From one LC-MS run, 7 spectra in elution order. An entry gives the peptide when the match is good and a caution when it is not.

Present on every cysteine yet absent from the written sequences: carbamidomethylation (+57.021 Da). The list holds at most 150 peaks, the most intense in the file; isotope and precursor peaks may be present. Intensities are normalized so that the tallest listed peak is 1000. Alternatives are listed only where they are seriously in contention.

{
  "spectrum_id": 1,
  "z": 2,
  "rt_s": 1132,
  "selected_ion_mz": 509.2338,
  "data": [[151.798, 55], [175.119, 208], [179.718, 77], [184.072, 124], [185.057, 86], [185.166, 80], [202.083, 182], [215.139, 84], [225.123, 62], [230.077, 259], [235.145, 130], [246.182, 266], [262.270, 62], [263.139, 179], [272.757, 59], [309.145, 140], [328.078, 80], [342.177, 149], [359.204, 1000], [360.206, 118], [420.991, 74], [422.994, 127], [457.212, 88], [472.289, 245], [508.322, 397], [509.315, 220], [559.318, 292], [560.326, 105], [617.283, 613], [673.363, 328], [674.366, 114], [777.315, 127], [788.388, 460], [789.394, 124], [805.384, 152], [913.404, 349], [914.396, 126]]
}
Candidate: NDDNSIPSR (firm, 99%)
Theoretical neutral mass: 1016.4523 Da
Error: +0.7 ppm
Matched intensity: 50%
Cleavages seen: 6 of 8
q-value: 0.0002
Taxon: Aquifex aeolicus
Precursor neutral mass: 1016.453 Da
Order taken from the database: N1-D2, P7-S8
Peaks accounted for:
m/z 175.119: y1
m/z 202.083: a2
m/z 230.077: b2
m/z 328.078: b3-NH3
m/z 342.177: y3-NH3
m/z 359.204: y3
m/z 360.206: y3 iso1
m/z 472.289: y4
m/z 559.318: y5
m/z 560.326: y5 iso1
m/z 673.363: y6
m/z 674.366: y6 iso1
m/z 788.388: y7
m/z 789.394: y7 iso1

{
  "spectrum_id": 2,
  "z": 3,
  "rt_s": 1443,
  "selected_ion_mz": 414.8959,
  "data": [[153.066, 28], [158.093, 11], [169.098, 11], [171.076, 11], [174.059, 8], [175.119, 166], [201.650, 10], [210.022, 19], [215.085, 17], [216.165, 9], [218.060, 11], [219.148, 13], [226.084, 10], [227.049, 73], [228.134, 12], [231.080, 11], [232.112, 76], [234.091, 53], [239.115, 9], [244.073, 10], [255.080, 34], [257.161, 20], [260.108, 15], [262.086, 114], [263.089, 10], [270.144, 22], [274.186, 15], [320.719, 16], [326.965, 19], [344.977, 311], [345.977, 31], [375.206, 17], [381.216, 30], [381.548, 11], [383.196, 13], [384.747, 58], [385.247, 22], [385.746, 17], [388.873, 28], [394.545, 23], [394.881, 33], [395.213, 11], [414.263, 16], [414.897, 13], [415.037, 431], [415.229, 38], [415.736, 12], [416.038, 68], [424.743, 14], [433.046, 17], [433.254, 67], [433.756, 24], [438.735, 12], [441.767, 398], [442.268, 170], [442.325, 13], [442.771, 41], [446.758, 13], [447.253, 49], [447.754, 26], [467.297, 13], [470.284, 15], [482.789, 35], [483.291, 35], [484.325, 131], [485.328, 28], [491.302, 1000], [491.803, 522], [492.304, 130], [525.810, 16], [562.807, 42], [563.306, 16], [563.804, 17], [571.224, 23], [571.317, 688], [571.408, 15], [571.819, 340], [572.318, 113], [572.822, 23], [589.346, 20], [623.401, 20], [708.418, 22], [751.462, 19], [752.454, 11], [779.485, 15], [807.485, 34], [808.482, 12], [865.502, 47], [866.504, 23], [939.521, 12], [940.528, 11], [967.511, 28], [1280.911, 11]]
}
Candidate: TCVNQRPIVR (tentative, 50%); or TCVNQRPLVR (tentative, 50%)
Precursor neutral mass: 1241.666 Da
Peaks accounted for, taking the likeliest candidate:
m/z 158.093: y1-NH3
m/z 175.119: y1
m/z 232.112: internal CV-CO
m/z 234.091: a2
m/z 244.073: b2-H2O
m/z 257.161: y2-NH3
m/z 260.108: internal CV
m/z 262.086: b2
m/z 263.089: b2 iso1
m/z 274.186: y2
m/z 320.719: y5^2+
m/z 381.216: y9^3+
m/z 381.548: y9^3+ iso1
m/z 384.747: y6^2+
m/z 385.247: y6^2+ iso1
m/z 385.746: y6^2+ iso2
m/z 414.897: prec^3+
m/z 433.254: y7-NH3^2+
m/z 433.756: y7-NH3^2+ iso1
m/z 441.767: y7^2+
m/z 442.268: y7^2+ iso1
m/z 442.771: y7^2+ iso2
m/z 467.297: y4-NH3
m/z 482.789: y8-NH3^2+
m/z 483.291: y8-NH3^2+ iso1
m/z 484.325: y4
m/z 485.328: y4 iso1
m/z 491.302: y8^2+
m/z 491.803: y8^2+ iso1
m/z 492.304: y8^2+ iso2
m/z 562.807: y9-NH3^2+
m/z 563.306: y9-NH3^2+ iso1
m/z 563.804: y9-NH3^2+ iso2
m/z 571.317: y9^2+
m/z 571.819: y9^2+ iso1
m/z 572.318: y9^2+ iso2
m/z 572.822: y9^2+ iso3
m/z 623.401: y5-NH3
m/z 751.462: y6-NH3
m/z 865.502: y7-NH3
m/z 866.504: y7-NH3 iso1

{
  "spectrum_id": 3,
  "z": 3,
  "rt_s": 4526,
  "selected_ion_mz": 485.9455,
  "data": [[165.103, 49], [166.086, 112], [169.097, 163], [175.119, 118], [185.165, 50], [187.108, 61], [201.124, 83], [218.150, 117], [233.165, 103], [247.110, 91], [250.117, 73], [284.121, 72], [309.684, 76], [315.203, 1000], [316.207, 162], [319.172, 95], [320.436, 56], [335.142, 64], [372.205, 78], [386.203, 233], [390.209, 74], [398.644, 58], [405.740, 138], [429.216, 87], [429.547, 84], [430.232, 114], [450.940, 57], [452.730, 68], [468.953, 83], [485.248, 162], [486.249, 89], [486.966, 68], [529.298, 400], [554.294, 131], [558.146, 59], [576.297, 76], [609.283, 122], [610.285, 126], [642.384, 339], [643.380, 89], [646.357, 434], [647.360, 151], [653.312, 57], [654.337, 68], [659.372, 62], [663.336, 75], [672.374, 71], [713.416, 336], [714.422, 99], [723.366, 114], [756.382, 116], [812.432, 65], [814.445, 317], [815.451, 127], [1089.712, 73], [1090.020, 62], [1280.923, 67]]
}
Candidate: FLKGEAPAIVDPAK (firm, 99%)
Theoretical neutral mass: 1454.8133 Da
Error: +0.9 ppm
Matched intensity: 58%
Cleavages seen: 7 of 13
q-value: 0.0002
Precursor neutral mass: 1454.815 Da
Order taken from the database: F1-A6, A13-K14
Peaks accounted for:
m/z 169.097: internal AP
m/z 201.124: y2-NH3
m/z 218.150: y2
m/z 233.165: a2
m/z 315.203: y3
m/z 316.207: y3 iso1
m/z 372.205: b7^2+
m/z 386.203: internal KGEA
m/z 405.740: y8^2+
m/z 430.232: y4
m/z 529.298: y5
m/z 642.384: y6
m/z 646.357: b6
m/z 647.360: b6 iso1
m/z 713.416: y7
m/z 714.422: y7 iso1
m/z 814.445: b8
m/z 815.451: b8 iso1

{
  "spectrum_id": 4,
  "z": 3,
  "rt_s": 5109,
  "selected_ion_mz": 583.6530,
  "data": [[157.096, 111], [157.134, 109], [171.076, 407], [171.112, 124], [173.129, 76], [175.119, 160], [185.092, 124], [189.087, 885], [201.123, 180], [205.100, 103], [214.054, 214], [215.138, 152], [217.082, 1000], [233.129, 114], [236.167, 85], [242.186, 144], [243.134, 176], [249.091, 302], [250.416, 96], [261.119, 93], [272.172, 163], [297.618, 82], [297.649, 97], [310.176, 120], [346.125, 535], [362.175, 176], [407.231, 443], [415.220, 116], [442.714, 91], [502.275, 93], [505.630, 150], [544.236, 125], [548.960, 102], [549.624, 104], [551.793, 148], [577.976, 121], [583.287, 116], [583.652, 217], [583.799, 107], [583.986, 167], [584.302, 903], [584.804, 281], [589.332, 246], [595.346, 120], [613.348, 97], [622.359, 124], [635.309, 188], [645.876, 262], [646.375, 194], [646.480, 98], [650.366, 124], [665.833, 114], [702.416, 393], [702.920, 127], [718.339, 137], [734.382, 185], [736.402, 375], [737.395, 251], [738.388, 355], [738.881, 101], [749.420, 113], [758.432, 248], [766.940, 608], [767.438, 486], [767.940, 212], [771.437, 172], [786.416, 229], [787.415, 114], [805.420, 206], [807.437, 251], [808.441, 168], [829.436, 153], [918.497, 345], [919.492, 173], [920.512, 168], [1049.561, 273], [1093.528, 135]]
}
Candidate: SEEILKELANSKPYK (firm, 99%)
Theoretical neutral mass: 1747.9356 Da
Error: +0.9 ppm
Matched intensity: 50%
Cleavages seen: 11 of 14
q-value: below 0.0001
Taxon: Aquifex aeolicus
Precursor neutral mass: 1747.937 Da
Order taken from the database: S1-E2, S11-K12, Y14-K15
Peaks accounted for:
m/z 189.087: a2
m/z 215.138: internal EI-CO
m/z 217.082: b2
m/z 242.186: internal LK
m/z 243.134: internal EI
m/z 310.176: y2
m/z 346.125: b3
m/z 407.231: y3
m/z 415.220: b7^2+
m/z 577.976: prec-NH3^3+
m/z 583.652: prec^3+
m/z 583.986: prec^3+ iso1
m/z 589.332: y10^2+
m/z 622.359: y5
m/z 645.876: y11^2+
m/z 646.375: y11^2+ iso1
m/z 702.416: y12^2+
m/z 702.920: y12^2+ iso1
m/z 736.402: y6
m/z 758.432: y13-NH3^2+
m/z 766.940: y13^2+
m/z 767.438: y13^2+ iso1
m/z 767.940: y13^2+ iso2
m/z 807.437: y7
m/z 808.441: y7 iso1
m/z 829.436: b7
m/z 920.512: y8
m/z 1049.561: y9

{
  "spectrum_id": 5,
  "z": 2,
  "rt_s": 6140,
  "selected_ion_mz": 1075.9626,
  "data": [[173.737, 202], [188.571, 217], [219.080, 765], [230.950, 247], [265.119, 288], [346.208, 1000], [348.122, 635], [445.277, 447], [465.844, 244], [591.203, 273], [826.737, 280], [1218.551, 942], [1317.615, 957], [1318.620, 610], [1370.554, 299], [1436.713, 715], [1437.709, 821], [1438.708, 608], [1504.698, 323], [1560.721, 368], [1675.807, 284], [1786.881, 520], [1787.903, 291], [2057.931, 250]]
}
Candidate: M[+15.9949]AEENGWVEEEEEQVKAQ (good, 90%)
Theoretical neutral mass: 2149.9110 Da
Error: -0.2 ppm
Matched intensity: 52%
Cleavages seen: 7 of 17
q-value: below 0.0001
Taxon: Aquifex aeolicus
Precursor neutral mass: 2149.911 Da
Order taken from the database: M1-A2, E4-N5, G6-W7, E9-Q14, K16-Q18
Peaks accounted for:
m/z 219.080: b2
m/z 346.208: y3
m/z 348.122: b3
m/z 445.277: y4
m/z 591.203: b5
m/z 1218.551: y10
m/z 1317.615: y11
m/z 1318.620: y11 iso1
m/z 1560.721: y13

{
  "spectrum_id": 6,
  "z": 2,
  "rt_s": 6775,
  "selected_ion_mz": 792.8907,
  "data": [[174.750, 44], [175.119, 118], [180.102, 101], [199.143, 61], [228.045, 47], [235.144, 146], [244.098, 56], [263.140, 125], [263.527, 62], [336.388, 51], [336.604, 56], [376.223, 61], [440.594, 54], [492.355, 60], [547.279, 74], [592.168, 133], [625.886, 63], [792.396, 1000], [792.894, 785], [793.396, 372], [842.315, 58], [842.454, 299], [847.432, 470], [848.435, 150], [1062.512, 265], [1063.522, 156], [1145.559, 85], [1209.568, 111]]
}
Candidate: YVLM[+15.9949]NTPEDFIAR (good, 90%)
Theoretical neutral mass: 1583.7654 Da
Error: +0.9 ppm
Matched intensity: 56%
Cleavages seen: 5 of 12
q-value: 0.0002
Taxon: Aquifex aeolicus
Precursor neutral mass: 1583.767 Da
Order taken from the database: Y1-V2, N5-T6, P7-A12
Peaks accounted for:
m/z 175.119: y1
m/z 235.144: a2
m/z 263.140: b2
m/z 376.223: b3
m/z 792.894: prec^2+
m/z 793.396: prec^2+ iso1
m/z 847.432: y7
m/z 848.435: y7 iso1
m/z 1062.512: y9
m/z 1063.522: y9 iso1
m/z 1145.559: y10-CH4SO
m/z 1209.568: y10

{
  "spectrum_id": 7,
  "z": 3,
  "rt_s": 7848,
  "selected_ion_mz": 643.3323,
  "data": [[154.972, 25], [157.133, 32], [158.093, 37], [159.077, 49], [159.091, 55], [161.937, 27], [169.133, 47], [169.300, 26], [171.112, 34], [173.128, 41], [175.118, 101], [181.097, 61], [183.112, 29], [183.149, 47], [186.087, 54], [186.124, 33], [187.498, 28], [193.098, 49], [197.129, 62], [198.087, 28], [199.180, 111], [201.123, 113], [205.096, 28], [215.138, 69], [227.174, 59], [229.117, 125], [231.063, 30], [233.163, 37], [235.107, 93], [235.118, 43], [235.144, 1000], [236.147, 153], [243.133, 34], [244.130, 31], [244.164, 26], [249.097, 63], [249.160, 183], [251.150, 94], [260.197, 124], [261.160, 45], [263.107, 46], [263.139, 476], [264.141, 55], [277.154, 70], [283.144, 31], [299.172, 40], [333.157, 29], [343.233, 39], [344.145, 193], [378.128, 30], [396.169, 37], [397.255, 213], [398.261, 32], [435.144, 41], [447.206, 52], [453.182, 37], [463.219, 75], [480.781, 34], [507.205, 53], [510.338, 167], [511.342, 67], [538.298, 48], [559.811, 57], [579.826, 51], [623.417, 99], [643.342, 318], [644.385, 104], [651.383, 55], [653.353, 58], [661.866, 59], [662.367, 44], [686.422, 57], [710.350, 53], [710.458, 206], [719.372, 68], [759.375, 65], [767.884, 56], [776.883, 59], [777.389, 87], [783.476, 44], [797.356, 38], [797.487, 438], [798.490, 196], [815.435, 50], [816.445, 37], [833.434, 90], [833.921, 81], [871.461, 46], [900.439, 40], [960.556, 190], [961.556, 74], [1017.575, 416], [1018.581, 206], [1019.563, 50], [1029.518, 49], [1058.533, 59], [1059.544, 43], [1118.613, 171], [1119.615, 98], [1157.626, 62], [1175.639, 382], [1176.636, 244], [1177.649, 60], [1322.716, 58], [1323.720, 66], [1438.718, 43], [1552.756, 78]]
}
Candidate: VYIDDFGTGYSSILHLK (firm, 99%)
Theoretical neutral mass: 1926.9727 Da
Error: +1.2 ppm
Matched intensity: 71%
Cleavages seen: 14 of 16
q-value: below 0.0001
Taxon: Aquifex aeolicus
Precursor neutral mass: 1926.975 Da
Order taken from the database: V1-Y2, L16-K17
Peaks accounted for:
m/z 159.077: internal GT
m/z 173.128: internal SI-CO
m/z 183.112: internal SI-H2O
m/z 199.180: internal IL-CO
m/z 201.123: internal SI
m/z 205.096: internal FG
m/z 227.174: internal IL
m/z 229.117: internal ID
m/z 235.144: a2
m/z 236.147: a2 iso1
m/z 249.160: internal YI-CO
m/z 251.150: internal LH
m/z 260.197: y2
m/z 263.139: b2
m/z 264.141: b2 iso1
m/z 277.154: internal YI
m/z 344.145: internal IDD
m/z 378.128: internal DDF
m/z 397.255: y3
m/z 398.261: y3 iso1
m/z 480.781: y8^2+
m/z 507.205: internal YIDD
m/z 510.338: y4
m/z 511.342: y4 iso1
m/z 559.811: y10^2+
m/z 623.417: y5
m/z 653.353: y12-NH3^2+
m/z 661.866: y12^2+
m/z 662.367: y12^2+ iso1
m/z 710.458: y6
m/z 719.372: y13^2+
m/z 767.884: y14-H2O^2+
m/z 776.883: y14^2+
m/z 777.389: y14^2+ iso1
m/z 797.487: y7
m/z 798.490: y7 iso1
m/z 833.434: y15^2+
m/z 960.556: y8
m/z 961.556: y8 iso1
m/z 1017.575: y9
m/z 1018.581: y9 iso1
m/z 1118.613: y10
m/z 1119.615: y10 iso1
m/z 1157.626: y11-H2O
m/z 1175.639: y11
m/z 1176.636: y11 iso1
m/z 1177.649: y11 iso2
m/z 1322.716: y12
m/z 1323.720: y12 iso1
m/z 1552.756: y14

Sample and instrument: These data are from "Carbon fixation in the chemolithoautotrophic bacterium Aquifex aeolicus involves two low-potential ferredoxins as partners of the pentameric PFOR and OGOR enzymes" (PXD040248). organism=Aquifex aeolicus. Sample conditions: strain: VF5; material: cells; medium: SME mineral medium with H2/CO2 and thiosulfate; time: late exponential phase; extract: soluble fraction. The enzyme used for digestion was trypsin. Instrument = Q Exactive; fragmentation = HCD.